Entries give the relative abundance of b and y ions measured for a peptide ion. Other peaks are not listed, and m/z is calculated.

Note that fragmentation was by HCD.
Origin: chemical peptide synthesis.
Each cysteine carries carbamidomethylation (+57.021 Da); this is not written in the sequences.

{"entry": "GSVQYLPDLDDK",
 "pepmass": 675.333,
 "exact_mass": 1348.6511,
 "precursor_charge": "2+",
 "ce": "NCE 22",
 "mz": [145.061, 147.113, 244.129, 262.140, 351.669, 372.188, 377.167, 490.251, 535.251, 553.772, 603.306, 605.278, 648.335, 702.330, 815.415, 973.499, 978.478, 1088.526, 1106.536],
 "I": [1, 1, 14, 6, 3, 22, 7, 7, 21, 30, 20, 3, 26, 100, 42, 1, 50, 2, 13],
 "ion": ["b2", "y1", "b3", "y2", "y6++", "b4", "y3", "y4", "b5", "y9++", "y10++", "y5", "b6", "y6", "y7", "b9", "y8", "b10", "y9"]}

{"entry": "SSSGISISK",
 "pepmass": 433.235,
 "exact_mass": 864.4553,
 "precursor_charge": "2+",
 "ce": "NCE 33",
 "mz": [147.113, 175.071, 234.145, 319.125, 347.229, 432.209, 434.261, 547.345, 604.366, 691.398, 778.430],
 "I": [26, 44, 83, 4, 24, 2, 91, 23, 64, 100, 14],
 "ion": ["y1", "b2", "y2", "b4", "y3", "b5", "y4", "y5", "y6", "y7", "y8"]}

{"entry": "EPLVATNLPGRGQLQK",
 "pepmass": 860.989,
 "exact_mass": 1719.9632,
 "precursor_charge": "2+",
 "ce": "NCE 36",
 "mz": [147.113, 227.103, 340.187, 388.255, 439.255, 573.336, 611.340, 641.865, 691.399, 796.468, 883.511, 996.595, 1110.638, 1211.686, 1282.723, 1381.791],
 "I": [10, 10, 19, 2, 12, 3, 3, 3, 4, 4, 100, 17, 29, 41, 64, 15],
 "ion": ["y1", "b2", "b3", "y3", "b4", "y5", "b6", "y12++", "y13++", "y15++", "y8", "y9", "y10", "y11", "y12", "y13"]}

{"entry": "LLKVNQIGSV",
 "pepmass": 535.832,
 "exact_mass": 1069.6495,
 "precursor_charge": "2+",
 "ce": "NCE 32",
 "mz": [118.086, 205.118, 227.175, 262.140, 348.724, 355.270, 375.224, 454.339, 477.293, 503.282, 568.382, 696.440, 809.524, 844.489, 866.546, 957.573],
 "I": [75, 100, 23, 25, 22, 8, 9, 25, 6, 3, 14, 80, 28, 67, 25, 17],
 "ion": ["y1", "y2", "b2", "y3", "b6++", "b3", "y4", "b4", "b9++", "y5", "b5", "b6", "b7", "y8", "b8", "y9"]}

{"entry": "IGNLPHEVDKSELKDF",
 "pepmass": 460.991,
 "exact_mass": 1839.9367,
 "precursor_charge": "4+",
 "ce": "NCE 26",
 "mz": [166.086, 171.113, 281.113, 285.156, 369.687, 409.208, 433.735, 449.558, 481.909, 491.248, 519.603, 522.292, 540.782, 557.618, 576.625, 605.304, 651.335, 673.833, 722.359, 738.367, 778.901],
 "I": [8, 8, 5, 13, 2, 3, 3, 4, 16, 1, 8, 5, 2, 9, 100, 3, 2, 5, 41, 3, 3],
 "ion": ["y1", "b2", "y2", "b3", "y6++", "y3", "y7++", "y11+++", "y12+++", "y8++", "y13+++", "y4", "y9++", "y14+++", "y15+++", "y10++", "y5", "y11++", "y12++", "y6", "y13++"]}

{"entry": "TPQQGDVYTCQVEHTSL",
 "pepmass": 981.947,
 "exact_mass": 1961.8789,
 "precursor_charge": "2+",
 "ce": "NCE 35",
 "mz": [110.071, 132.102, 199.108, 327.166, 455.225, 457.241, 586.283, 627.273, 685.352, 726.342, 822.360, 889.405, 973.441, 1074.488, 1237.552, 1336.620, 1508.669],
 "I": [93, 9, 56, 41, 33, 100, 46, 37, 25, 28, 16, 20, 24, 37, 36, 25, 34],
 "ion": ["immonium H", "y1", "b2", "b3", "b4", "y4", "y5", "b6", "y6", "b7", "b14++", "b8", "y8", "y9", "y10", "y11", "y13"]}

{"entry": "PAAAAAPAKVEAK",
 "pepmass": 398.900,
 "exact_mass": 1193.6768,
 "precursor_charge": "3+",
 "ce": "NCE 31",
 "mz": [147.113, 169.097, 218.150, 240.134, 287.682, 311.171, 323.200, 347.193, 371.727, 382.208, 407.245, 424.753, 442.764, 446.261, 453.246, 478.282, 489.274, 513.801, 549.319, 550.298, 574.356, 621.336, 645.393, 742.446, 813.483, 884.520, 955.557],
 "I": [23, 73, 54, 49, 3, 51, 1, 13, 100, 64, 21, 2, 10, 28, 47, 21, 2, 19, 15, 5, 23, 5, 28, 87, 17, 13, 6],
 "ion": ["y1", "b2", "y2", "b3", "y5++", "b4", "y6++", "y3", "y7++", "b5", "y8++", "b10++", "y9++", "y4", "b6", "y10++", "b11++", "y11++", "y12++", "b7", "y5", "b8", "y6", "y7", "y8", "y9", "y10"]}

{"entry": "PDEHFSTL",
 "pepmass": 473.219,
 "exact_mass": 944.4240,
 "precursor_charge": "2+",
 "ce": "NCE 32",
 "mz": [132.102, 213.087, 233.150, 240.098, 313.632, 320.182, 342.130, 357.148, 407.672, 467.250, 479.188, 604.309, 626.257, 713.289, 733.352, 814.337, 848.378],
 "I": [74, 15, 50, 9, 29, 2, 13, 52, 9, 2, 100, 5, 40, 22, 3, 7, 13],
 "ion": ["y1", "b2", "y2", "b4++", "b5++", "y3", "b3", "b6++", "b7++", "y4", "b4", "y5", "b5", "b6", "y6", "b7", "y7"]}

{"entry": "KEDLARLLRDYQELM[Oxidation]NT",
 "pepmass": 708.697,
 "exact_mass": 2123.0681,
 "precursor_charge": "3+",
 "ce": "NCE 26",
 "mz": [120.066, 234.108, 373.172, 381.144, 494.228, 605.849, 751.410, 815.931, 872.473, 876.459, 933.973, 945.991, 998.494, 1003.012],
 "I": [26, 44, 6, 21, 6, 32, 15, 41, 71, 6, 12, 100, 21, 29],
 "ion": ["y1", "y2", "b3", "y3", "y4", "b10++", "b12++", "b13++", "b14++", "y14++", "y15++", "b15++", "y16++", "b16++"]}

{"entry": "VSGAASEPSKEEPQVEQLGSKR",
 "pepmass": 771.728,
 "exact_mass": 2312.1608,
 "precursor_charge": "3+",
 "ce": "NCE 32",
 "mz": [175.119, 187.108, 244.129, 303.214, 315.166, 344.709, 386.203, 390.246, 409.230, 447.267, 458.764, 473.235, 560.352, 571.320, 586.775, 602.278, 635.302, 688.410, 699.331, 748.865, 764.410, 807.926, 817.453, 856.452, 916.521, 920.974, 964.490, 1000.008, 1035.527, 1043.500, 1044.580, 1064.037, 1107.553, 1141.632, 1172.543, 1270.675, 1397.654, 1399.718, 1711.897],
 "I": [12, 14, 17, 2, 15, 2, 10, 3, 3, 23, 4, 1, 15, 24, 2, 6, 1, 22, 4, 2, 7, 5, 34, 100, 21, 12, 45, 39, 6, 2, 5, 26, 23, 38, 15, 8, 2, 7, 2],
 "ion": ["y1", "b2", "b3", "y2", "b4", "y6++", "b5", "y3", "y7++", "y4", "y8++", "b6", "y5", "y10++", "b12++", "b7", "b13++", "y6", "b8", "b15++", "y13++", "y14++", "y7", "y15++", "y8", "y16++", "y17++", "y18++", "y19++", "b11", "y9", "y20++", "y21++", "y10", "b12", "y11", "b14", "y12", "y15"]}